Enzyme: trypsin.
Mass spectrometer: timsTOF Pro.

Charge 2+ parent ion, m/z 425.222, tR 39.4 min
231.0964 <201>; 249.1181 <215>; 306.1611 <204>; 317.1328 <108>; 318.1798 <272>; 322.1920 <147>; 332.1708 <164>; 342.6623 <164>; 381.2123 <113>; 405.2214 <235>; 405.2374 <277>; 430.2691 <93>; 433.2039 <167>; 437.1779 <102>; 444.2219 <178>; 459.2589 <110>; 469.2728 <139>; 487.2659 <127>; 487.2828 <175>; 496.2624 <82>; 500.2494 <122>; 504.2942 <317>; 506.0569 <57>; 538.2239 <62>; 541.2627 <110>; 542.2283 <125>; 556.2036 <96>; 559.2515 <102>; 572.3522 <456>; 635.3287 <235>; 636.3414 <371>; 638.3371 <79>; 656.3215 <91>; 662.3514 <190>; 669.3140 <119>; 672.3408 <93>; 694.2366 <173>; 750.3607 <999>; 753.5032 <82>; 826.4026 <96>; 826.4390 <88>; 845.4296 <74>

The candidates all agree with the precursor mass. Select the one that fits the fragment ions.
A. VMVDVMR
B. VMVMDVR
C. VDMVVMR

Answer: C
b and y ions matched to peaks: 3 for A, 1 for B and 5 for C.

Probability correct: 99%
Peaks accounted for: [(306.1611, "y_2"), (405.2214, "y_3"), (504.2942, "y_4"), (635.3287, "y_5"), (750.3607, "y_6"), (487.2659, "y_4-NH3")]